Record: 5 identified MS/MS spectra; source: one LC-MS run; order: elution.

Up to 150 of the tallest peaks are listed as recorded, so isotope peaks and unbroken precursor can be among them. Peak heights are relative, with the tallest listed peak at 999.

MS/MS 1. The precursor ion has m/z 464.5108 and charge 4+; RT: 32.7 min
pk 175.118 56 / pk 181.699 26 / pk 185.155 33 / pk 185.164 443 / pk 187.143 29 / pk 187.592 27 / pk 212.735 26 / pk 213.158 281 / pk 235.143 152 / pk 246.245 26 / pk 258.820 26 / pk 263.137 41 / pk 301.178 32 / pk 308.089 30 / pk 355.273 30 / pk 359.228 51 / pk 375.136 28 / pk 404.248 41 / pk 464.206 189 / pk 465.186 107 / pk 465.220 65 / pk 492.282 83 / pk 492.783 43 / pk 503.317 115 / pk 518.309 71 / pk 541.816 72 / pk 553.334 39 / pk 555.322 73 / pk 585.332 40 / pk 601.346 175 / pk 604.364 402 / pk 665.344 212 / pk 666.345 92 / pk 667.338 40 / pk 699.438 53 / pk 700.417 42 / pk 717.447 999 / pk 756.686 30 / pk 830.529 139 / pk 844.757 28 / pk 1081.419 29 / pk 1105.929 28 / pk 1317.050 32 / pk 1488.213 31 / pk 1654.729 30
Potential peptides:
1. VRAVEMSVEEARPLLR: good, 90%
Mods: none
Matched intensity: 8%
Bonds covered: 5 of 15
Annotated peaks: y(1) 175.118; y(8)++ 492.282; y(8)++ isotope 492.783; y(9)++ 541.816; b(5) 555.322; y(10)++ 585.332

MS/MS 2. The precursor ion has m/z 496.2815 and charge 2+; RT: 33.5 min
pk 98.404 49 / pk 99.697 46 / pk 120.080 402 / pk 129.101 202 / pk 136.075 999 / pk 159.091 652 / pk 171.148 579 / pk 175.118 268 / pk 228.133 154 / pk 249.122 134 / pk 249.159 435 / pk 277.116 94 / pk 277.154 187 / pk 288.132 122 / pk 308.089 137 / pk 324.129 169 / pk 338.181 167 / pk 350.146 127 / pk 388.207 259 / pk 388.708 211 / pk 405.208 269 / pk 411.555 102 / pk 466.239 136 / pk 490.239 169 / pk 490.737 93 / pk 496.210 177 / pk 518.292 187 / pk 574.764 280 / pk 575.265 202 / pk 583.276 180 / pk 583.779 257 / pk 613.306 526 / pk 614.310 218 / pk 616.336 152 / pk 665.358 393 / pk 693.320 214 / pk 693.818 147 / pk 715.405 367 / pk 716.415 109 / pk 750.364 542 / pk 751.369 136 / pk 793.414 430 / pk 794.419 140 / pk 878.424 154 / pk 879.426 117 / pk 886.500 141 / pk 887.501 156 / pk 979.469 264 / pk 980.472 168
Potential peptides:
1. VVQFLTER: firm, 99%
Mods: none
Matched intensity: 27%
Bonds covered: 5 of 7
Annotated peaks: F immonium 120.080; a(2) 171.148; y(1) 175.118; y(6)-H2O++ 388.207; y(6)-H2O++ isotope 388.708; y(3) 405.208; y(4) 518.292; y(5) 665.358; y(6) 793.414; y(6) isotope 794.419
Another precursor seems to contribute: VGYWTQHFQYR [z=3] - y(2) 338.181; y(3) 466.239; y(4) 613.306; y(5) 750.364; y(6) 878.424; y(7) 979.469

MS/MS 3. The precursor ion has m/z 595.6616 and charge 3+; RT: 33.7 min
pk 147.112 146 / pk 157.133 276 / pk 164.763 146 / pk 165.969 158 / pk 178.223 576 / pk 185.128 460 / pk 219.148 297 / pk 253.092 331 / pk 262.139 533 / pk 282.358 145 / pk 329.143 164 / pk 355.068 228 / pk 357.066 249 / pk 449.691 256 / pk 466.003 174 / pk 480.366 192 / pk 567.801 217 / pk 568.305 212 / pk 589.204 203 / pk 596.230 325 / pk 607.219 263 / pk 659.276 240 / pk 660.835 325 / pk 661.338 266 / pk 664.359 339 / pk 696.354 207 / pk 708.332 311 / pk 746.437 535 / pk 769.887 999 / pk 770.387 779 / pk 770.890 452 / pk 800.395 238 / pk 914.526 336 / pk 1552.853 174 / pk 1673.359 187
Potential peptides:
1. LATTAPTTNPASASAVLAK: good, 90%
Mods: none
Matched intensity: 19%
Bonds covered: 5 of 18
Annotated peaks: y(1) 147.112; a(2) 157.133; b(2) 185.128; y(14)++ 664.359; y(8) 746.437; y(10) 914.526

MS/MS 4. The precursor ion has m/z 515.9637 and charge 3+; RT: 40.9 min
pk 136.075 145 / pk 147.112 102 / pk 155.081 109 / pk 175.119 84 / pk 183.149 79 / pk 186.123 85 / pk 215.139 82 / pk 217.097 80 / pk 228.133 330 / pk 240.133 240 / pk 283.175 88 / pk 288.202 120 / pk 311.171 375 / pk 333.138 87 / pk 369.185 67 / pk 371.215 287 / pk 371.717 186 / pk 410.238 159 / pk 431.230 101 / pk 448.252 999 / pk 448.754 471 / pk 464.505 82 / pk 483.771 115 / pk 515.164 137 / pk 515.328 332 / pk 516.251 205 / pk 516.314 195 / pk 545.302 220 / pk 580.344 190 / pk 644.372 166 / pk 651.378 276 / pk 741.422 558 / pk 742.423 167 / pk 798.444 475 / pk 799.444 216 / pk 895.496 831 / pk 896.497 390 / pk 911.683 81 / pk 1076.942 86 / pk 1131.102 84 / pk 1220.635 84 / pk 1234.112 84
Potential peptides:
1. VQLPAAAPGPVQELR: firm, 99%
Mods: none
Matched intensity: 75%
Bonds covered: 9 of 14
Annotated peaks: int(PG) 155.081; y(1) 175.119; b(2) 228.133; int(PAA) 240.133; y(2) 288.202; int(PAAA) 311.171; y(6)++ 371.215; y(6)++ isotope 371.717; int(QLPA) 410.238; y(8)++ 448.252; y(8)++ isotope 448.754; y(9)++ 483.771; y(4) 545.302; b(6) 580.344; y(5) 644.372; b(7) 651.378; y(6) 741.422; y(6) isotope 742.423; y(7) 798.444; y(7) isotope 799.444; y(8) 895.496; y(8) isotope 896.497

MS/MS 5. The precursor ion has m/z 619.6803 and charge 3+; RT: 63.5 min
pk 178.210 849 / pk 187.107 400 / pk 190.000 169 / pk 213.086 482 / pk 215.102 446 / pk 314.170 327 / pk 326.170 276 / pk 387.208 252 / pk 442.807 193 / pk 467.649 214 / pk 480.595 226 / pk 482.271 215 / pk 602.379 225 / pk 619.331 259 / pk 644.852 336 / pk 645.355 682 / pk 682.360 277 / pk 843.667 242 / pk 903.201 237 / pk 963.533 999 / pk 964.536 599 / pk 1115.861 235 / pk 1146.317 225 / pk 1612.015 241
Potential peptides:
1. DVVAALPDLPAIDAIAHR: good, 90%
Mods: none
Matched intensity: 45%
Bonds covered: 5 of 17
Annotated peaks: a(2) 187.107; b(2) 215.102; b(3) 314.170; int(LPD) 326.170; y(9)++ 482.271; y(12)++ 644.852; y(6) 682.360; y(9) 963.533; y(9) isotope 964.536

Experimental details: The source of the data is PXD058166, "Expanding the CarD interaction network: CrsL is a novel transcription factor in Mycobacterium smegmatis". Taxonomy: Mycolicibacterium smegmatis. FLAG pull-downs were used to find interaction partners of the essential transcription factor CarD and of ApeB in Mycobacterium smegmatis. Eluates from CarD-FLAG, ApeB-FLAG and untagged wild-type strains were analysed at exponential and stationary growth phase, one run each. Experimental condition: material: cells; genotype: CarD-FLAG; treatment: anhydrotetracycline induction; dose: 1 ng/mL anhydrotetracycline; time: stationary phase (24 h); medium: Middlebrook 7H9 with 0.2% glycerol and 0.05% Tween 80; extract: anti-FLAG immunoprecipitation eluate. For digestion, trypsin was used. Fragmentation by HCD; spectra measured on Orbitrap Fusion Lumos.